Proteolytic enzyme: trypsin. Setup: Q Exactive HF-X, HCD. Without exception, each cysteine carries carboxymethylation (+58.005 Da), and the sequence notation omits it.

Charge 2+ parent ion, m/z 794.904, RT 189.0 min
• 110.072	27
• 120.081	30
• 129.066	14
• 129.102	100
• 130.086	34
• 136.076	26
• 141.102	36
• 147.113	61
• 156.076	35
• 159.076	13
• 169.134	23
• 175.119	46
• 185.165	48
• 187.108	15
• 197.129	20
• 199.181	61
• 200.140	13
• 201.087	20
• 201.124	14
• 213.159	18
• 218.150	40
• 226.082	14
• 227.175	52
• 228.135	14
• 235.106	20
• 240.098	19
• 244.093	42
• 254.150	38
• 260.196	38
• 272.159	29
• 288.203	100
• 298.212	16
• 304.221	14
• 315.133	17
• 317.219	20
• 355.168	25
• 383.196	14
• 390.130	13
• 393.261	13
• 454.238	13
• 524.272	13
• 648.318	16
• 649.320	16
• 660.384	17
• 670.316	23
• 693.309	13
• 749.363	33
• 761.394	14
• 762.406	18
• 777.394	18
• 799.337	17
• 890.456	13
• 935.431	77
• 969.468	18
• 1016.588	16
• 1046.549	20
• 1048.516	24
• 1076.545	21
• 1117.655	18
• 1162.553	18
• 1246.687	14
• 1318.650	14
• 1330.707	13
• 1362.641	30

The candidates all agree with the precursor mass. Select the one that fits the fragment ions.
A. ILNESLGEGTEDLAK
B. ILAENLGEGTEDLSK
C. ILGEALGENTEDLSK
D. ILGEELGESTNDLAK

B

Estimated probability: 98%
Explained peaks: 129.102 -> y1-H2O, 935.431 -> y9, 147.113 -> y1, 199.181 -> a2, 227.175 -> b2, 244.093 -> GEG internal, 130.086 -> y1-NH3, 749.363 -> y7, 1362.641 -> y13, 1048.516 -> y10, 1162.553 -> y11, 298.212 -> b3, 226.082 -> GEG-H2O internal, 524.272 -> b5-NH3